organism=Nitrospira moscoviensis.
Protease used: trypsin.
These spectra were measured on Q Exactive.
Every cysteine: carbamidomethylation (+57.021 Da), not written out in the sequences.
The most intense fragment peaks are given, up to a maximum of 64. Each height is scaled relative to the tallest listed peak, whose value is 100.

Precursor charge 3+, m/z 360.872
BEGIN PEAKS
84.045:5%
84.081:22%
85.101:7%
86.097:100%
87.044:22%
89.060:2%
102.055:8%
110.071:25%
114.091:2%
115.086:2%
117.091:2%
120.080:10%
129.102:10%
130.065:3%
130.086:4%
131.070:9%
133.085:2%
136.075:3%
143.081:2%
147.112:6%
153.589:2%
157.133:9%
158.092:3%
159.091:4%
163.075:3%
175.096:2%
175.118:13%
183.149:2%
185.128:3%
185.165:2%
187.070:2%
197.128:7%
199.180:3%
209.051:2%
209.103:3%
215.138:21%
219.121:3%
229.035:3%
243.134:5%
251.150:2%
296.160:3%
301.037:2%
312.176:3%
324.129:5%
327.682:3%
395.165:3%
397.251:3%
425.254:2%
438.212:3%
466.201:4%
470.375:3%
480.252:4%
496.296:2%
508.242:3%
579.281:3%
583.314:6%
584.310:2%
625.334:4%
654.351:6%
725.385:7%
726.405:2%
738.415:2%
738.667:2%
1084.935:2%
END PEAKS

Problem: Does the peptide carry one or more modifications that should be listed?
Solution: No modifications to list.

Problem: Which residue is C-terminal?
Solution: Lysine, i.e. K.

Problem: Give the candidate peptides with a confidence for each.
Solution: {"IELAAGEHIK": "confident, 99%"}

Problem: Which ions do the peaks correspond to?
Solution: imm E-H2O = 84.045 | imm K-NH3 = 84.081 | imm L/I = 86.097 | imm E = 102.055 | imm H = 110.071 | int AA-CO = 115.086 | y1-H2O = 129.102 | y1-NH3 = 130.086 | int AA = 143.081 | y1 = 147.112 | int LA-CO = 157.133 | int LA = 185.128 | int GE = 187.070 | a2 = 215.138 | b2 = 243.134 | int GEH = 324.129 | y6²⁺ = 327.682 | int AGEH = 395.165 | y3 = 397.251 | y5 = 583.314 | y6 = 654.351 | y7 = 725.385

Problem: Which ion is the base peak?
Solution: m/z 86.097 is identified as imm L/I, representing the immonium ion of leucine or isoleucine.